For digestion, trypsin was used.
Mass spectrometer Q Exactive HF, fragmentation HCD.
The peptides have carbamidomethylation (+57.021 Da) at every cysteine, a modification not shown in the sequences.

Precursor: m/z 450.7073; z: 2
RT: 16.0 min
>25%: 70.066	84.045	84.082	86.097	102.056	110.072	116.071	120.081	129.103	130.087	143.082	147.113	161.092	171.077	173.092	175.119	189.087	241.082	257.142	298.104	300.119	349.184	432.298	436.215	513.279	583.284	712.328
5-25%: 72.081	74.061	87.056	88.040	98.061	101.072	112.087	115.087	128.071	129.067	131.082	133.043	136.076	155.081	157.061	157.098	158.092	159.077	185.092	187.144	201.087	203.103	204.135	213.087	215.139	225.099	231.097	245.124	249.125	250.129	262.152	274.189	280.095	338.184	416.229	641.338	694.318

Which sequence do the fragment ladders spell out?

For precursor m/z 450.7073 and charge 2+: neutral mass 899.400 Da.

We read the y series from the C-terminus, starting from water plus a proton (19.018):
y1 175.119: +156.101 = R
y2 262.152: +87.033 = S
y3 349.184: +87.032 = S
y4 436.215: +87.031 = S
y5 583.284: +147.069 = F
y6 712.328: +129.044 = E
Mass difference, last y ion to MH+: 188.08 = a mass that would fit G + M, or S + T

Sequence with mass gaps: {188.08}EFSSSR.

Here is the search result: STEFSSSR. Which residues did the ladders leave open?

Gap 188.08 -> ST (188.080)
Calculated mass 899.398 Da; observed 899.400 Da.

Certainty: very strong
Fragment matches: y1 at 175.12, y2 at 262.15, y3 at 349.18, y4 at 436.22, y5 at 583.28, y6 at 712.33, b2 at 189.09, y1-NH3 at 158.09, y2-NH3 at 245.12, y6-H2O at 694.32, b2-H2O at 171.08, b3-H2O at 300.12, a2 at 161.09, immonium T at 74.06, immonium E-H2O at 84.05, immonium E at 102.06, immonium R-NH3 at 112.09, immonium F at 120.08